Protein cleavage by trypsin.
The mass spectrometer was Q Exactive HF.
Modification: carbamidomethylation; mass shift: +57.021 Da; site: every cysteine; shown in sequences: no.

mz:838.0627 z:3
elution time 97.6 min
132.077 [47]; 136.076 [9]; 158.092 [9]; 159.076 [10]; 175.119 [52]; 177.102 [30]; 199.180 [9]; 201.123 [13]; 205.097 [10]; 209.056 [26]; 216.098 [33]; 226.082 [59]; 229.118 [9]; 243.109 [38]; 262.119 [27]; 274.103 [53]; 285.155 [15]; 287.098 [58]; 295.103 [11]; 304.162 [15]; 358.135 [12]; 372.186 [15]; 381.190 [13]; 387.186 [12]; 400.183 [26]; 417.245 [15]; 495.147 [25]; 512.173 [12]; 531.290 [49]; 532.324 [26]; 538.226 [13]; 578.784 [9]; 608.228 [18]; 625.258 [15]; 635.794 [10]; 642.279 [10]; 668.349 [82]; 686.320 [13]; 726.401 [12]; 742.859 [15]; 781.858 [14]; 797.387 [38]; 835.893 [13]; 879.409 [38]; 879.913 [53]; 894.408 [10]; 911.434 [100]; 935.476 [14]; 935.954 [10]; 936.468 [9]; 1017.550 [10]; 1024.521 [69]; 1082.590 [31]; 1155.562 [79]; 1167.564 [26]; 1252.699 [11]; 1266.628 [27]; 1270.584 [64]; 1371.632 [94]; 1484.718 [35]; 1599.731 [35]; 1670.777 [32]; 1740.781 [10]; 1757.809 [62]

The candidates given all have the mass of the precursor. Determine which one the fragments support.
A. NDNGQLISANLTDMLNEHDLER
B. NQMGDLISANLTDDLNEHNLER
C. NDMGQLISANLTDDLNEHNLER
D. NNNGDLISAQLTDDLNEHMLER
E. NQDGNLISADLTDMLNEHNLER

It is E, NQDGNLISADLTDMLNEHNLER. Match counts for b and y ions: 11 for A, 10 for B, 9 for C, 4 for D and 24 for E.

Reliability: secure
Fragment ions: y1-NH3 at 158.092, internal-SA at 159.076, y1 at 175.119, internal-IS at 201.123, b2-NH3 at 226.082, internal-DL at 229.118, b2 at 243.109, internal-SAD at 274.103, internal-GNL at 285.155, internal-DGN at 287.098, y2 at 304.162, b3 at 358.135, internal-ISAD at 387.186, internal-DGNL at 400.183, y3 at 417.245, b5-NH3 at 512.173, y4 at 531.290, b6-NH3 at 625.258, y10++ at 635.794, b6 at 642.279, y5 at 668.349, y11++ at 686.320, y12++ at 742.859, y6 at 797.387, y14++ at 835.893, y15++ at 879.409, y15++ isotope at 879.913, y7-NH3 at 894.408, y7 at 911.434, y16++ at 935.954, y8 at 1024.521, y9 at 1155.562, y10 at 1270.584, y11 at 1371.632, y12 at 1484.718, y13 at 1599.731, y14 at 1670.777, y15-NH3 at 1740.781, y15 at 1757.809